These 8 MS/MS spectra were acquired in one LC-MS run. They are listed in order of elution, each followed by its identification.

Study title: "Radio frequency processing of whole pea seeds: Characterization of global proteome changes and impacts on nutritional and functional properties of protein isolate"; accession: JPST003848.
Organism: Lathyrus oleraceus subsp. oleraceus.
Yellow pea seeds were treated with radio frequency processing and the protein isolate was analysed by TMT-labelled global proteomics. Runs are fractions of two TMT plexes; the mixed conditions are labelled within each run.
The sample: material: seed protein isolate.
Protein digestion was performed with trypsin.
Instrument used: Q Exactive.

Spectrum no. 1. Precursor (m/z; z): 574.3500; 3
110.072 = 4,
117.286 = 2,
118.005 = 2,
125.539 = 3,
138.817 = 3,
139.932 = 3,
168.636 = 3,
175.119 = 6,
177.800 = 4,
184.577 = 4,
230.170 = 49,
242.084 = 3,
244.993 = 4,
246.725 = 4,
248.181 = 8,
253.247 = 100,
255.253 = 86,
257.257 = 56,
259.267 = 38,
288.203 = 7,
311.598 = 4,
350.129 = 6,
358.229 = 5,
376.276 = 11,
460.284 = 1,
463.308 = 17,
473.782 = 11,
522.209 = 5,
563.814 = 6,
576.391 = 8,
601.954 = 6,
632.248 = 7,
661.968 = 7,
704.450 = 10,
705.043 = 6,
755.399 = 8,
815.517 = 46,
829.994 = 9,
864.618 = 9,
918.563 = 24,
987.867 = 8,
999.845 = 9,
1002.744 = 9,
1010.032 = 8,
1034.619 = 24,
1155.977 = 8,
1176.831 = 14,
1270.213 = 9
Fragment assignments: 230.170 [whole tag]; 376.276 [y1]; 463.308 [y2]; 473.782 [b5 2+]; 576.391 [y3]; 704.450 [y4]; 815.517 [b4]
Potential peptides:
1. (tmt)-K(tmt)GGNMAQISK(tmt) [99%]
Precursor error: +0.4 ppm

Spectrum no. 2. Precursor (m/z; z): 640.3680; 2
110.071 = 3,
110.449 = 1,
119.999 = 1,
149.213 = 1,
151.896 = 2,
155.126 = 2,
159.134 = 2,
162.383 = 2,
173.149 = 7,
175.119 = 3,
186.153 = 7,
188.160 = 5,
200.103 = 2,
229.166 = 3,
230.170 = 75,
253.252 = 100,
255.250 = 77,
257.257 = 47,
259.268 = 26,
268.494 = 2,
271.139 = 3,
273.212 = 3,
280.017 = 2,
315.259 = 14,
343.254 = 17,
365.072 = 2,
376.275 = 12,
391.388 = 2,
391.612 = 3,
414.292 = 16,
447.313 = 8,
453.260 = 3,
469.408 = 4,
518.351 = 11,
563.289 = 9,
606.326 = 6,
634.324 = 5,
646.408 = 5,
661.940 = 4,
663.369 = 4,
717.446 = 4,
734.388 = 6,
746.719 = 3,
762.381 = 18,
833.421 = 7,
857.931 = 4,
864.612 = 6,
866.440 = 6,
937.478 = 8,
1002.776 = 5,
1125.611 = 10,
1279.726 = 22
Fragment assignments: 230.170 [whole tag]; 271.139 [int AQA]; 315.259 [a1]; 343.254 [b1]; 376.275 [y1]; 414.292 [b2]; 447.313 [y2]; 518.351 [y3]; 563.289 [b3]; 606.326 [a4]; 634.324 [b4]; 646.408 [y4]; 717.446 [y5]; 734.388 [a5]; 762.381 [b5]; 833.421 [b6]; 866.440 [y6]; 937.478 [y7]; 1279.726 [prec]
Potential peptides:
1. [+229.1629]-IAC[+45.9877]AQAAK[+229.1629] [90%]

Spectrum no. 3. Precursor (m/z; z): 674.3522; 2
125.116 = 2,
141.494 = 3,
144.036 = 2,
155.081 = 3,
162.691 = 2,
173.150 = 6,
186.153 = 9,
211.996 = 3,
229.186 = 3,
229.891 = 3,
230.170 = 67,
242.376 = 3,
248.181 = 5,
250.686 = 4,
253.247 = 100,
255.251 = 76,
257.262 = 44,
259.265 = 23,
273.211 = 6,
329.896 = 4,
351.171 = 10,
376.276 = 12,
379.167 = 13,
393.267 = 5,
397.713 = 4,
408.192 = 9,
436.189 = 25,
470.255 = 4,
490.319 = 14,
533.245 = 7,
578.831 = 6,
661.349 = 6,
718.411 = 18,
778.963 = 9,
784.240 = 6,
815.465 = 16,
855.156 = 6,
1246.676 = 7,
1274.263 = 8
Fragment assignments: 230.170 [whole tag]; 351.171 [a1]; 376.276 [y1]; 379.167 [b1]; 408.192 [a2]; 436.189 [b2]; 490.319 [y2]; 533.245 [b3]; 718.411 [y4]; 815.465 [y5]
Potential peptides:
1. [+229.1629]-C[+45.9877]GPPPMNK[+229.1629] [90%]

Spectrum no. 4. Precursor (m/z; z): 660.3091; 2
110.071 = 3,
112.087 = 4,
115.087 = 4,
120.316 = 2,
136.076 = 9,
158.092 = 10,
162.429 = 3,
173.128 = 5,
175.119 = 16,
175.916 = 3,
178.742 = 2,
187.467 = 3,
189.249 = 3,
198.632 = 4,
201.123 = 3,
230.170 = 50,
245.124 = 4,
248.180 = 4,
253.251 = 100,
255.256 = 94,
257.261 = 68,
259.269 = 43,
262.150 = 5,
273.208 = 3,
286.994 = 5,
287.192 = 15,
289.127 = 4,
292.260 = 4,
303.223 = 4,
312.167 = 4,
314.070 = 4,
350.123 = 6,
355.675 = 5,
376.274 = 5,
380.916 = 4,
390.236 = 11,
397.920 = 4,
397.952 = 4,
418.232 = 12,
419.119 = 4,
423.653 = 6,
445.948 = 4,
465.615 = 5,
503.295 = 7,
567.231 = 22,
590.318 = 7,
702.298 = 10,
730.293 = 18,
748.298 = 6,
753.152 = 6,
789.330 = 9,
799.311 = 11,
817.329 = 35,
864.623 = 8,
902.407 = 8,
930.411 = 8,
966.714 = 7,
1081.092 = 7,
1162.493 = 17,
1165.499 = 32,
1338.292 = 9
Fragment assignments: 112.087 [Imm-R-NH3]; 136.076 [Imm-Y]; 158.092 [y1-NH3]; 175.119 [y1]; 230.170 [whole tag]; 245.124 [y2-NH3]; 262.150 [y2]; 287.192 [b1]; 390.236 [a2]; 418.232 [b2]; 503.295 [y4]; 567.231 [b3]; 590.318 [y5]; 702.298 [a4]; 730.293 [b4]; 789.330 [a5]; 799.311 [b5-H2O]; 817.329 [b5]; 930.411 [b6]
Potential peptides:
1. [+229.1629]-GMC[+45.9877]YSLQSR [90%]

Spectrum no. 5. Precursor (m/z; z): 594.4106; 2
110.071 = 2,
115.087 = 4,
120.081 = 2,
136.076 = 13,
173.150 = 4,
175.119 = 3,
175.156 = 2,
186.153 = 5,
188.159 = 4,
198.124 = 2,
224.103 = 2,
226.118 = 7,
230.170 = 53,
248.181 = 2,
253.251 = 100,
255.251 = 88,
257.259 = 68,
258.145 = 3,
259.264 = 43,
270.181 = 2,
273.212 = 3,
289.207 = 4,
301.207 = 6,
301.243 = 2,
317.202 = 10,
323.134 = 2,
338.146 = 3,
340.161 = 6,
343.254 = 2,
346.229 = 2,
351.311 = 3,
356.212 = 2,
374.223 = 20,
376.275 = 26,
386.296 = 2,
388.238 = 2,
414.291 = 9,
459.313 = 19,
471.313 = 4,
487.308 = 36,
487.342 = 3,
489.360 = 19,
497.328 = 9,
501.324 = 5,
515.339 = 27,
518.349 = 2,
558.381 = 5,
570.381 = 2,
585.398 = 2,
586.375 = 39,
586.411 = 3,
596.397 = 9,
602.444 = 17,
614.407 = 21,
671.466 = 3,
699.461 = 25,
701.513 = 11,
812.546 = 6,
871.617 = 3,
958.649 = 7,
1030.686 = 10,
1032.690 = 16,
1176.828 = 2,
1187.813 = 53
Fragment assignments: 230.170 [whole tag]; 270.181 [int GIV]; 289.207 [a1]; 317.202 [b1]; 346.229 [a2]; 356.212 [b2-H2O]; 374.223 [b2]; 376.275 [y1]; 459.313 [a3]; 487.308 [b3]; 489.360 [y2]; 558.381 [a4]; 586.375 [b4]; 602.444 [y3]; 671.466 [a5]; 699.461 [b5]; 701.513 [y4]; 812.546 [b6]; 871.617 [y6]; 1187.813 [prec]
Potential peptides:
1. (tmt)-SGIVLLK(tmt) [98%]
Precursor error: +1.0 ppm

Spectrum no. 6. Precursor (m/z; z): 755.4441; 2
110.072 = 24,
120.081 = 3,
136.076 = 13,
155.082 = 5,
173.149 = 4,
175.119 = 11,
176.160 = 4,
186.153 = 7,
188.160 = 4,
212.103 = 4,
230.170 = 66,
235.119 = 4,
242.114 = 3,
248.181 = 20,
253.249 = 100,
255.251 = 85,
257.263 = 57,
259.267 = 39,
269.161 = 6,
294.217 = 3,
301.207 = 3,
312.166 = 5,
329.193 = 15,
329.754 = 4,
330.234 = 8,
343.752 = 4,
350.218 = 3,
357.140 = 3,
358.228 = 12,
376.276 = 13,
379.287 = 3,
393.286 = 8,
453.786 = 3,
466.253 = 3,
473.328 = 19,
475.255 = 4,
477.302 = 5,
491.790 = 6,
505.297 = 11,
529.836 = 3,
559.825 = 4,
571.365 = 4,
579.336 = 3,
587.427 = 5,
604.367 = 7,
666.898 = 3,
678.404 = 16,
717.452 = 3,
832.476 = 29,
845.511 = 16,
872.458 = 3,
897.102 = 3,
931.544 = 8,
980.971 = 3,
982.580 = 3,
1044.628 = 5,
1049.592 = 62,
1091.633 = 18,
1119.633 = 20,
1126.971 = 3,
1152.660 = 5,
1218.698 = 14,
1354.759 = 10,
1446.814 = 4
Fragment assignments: 110.072 [Imm-H]; 120.081 [Imm-F]; 175.119 [y1]; 230.170 [whole tag]; 312.166 [y3-NH3]; 329.193 [y3]; 330.234 [a1]; 350.218 [int VLH]; 358.228 [b1]; 466.253 [y4]; 475.255 [int FVID]; 477.302 [a2]; 505.297 [b2]; 579.336 [y5]; 604.367 [b3]; 678.404 [y6]; 717.452 [b4]; 832.476 [b5]; 931.544 [b6]; 1044.628 [b7]; 1152.660 [y10]
Potential peptides:
1. (tmt)-QFVIDVLHPGR [99%]
Precursor error: +4.6 ppm

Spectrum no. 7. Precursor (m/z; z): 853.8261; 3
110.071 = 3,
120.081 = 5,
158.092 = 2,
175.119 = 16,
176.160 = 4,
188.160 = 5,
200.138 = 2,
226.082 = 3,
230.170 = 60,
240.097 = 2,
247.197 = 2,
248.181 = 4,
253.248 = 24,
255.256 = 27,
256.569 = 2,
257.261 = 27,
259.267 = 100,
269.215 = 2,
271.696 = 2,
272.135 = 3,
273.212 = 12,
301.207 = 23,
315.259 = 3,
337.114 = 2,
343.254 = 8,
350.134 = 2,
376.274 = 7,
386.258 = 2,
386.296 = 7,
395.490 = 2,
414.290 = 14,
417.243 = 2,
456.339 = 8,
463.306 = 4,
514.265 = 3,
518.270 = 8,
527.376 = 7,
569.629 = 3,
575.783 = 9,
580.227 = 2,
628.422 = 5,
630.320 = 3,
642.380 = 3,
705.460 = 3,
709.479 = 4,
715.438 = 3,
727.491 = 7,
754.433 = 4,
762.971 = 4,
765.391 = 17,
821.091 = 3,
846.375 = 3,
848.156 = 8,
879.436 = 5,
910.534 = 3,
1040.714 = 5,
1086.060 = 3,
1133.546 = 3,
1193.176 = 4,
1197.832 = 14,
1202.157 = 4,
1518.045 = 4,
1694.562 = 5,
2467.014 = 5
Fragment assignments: 120.081 [Imm-F]; 158.092 [y1-NH3]; 175.119 [y1]; 230.170 [whole tag]; 273.212 [a1]; 301.207 [b1]; 386.296 [a2]; 414.290 [b2]; 417.243 [y3]; 514.265 [y4-NH3]; 518.270 [y8 2+]; 527.376 [b3]; 575.783 [y9 2+]; 628.422 [b4]; 705.460 [b9 2+]; 709.479 [b5-H2O]; 727.491 [b5]; 762.971 [b10 2+]; 765.391 [y6]; 848.156 [prec-NH3 3+]; 879.436 [y7]; 1193.176 [b17 2+]; 1197.832 [b7]
Potential peptides:
1. (tmt)-AILTVLK(tmt)PDDRNSFNLER [99%]
Precursor error: -0.8 ppm

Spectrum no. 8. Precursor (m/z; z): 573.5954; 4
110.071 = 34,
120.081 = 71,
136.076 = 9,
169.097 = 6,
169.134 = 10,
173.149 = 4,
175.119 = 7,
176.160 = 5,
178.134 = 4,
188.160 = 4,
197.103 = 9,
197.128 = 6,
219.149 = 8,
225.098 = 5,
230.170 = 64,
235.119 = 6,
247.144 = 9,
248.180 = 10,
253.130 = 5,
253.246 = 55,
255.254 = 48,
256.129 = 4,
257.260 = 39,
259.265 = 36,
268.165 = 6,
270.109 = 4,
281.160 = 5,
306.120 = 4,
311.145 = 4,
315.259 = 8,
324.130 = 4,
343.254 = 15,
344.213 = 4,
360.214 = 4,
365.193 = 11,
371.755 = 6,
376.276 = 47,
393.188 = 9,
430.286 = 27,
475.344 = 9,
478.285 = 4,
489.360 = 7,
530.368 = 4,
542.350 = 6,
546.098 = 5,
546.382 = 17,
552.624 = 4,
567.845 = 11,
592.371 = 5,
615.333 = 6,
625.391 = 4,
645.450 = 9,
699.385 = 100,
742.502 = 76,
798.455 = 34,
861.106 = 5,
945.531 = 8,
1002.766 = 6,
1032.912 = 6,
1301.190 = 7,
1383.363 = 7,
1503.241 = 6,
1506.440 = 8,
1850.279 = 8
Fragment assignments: 110.071 [Imm-H]; 120.081 [Imm-F]; 169.097 [int PA]; 169.134 [int PV-CO]; 197.103 [int SH-CO]; 197.128 [int PV]; 219.149 [int VF-CO]; 225.098 [int SH]; 230.170 [whole tag]; 235.119 [int HP]; 247.144 [int VF]; 256.129 [int PAS]; 268.165 [int PVA]; 270.109 [int PGD]; 315.259 [a1]; 343.254 [b1]; 371.755 [y5 2+]; 376.276 [y1]; 393.188 [int PASH]; 430.286 [b2]; 475.344 [y2]; 546.382 [y3]; 567.845 [y9 2+]; 645.450 [y4]; 699.385 [b5]; 742.502 [y5]; 798.455 [b6]; 945.531 [b7]
Potential peptides:
1. (tmt)-LSPGDVFVIPASHPVAVK(tmt) [99%]
Precursor error: +3.1 ppm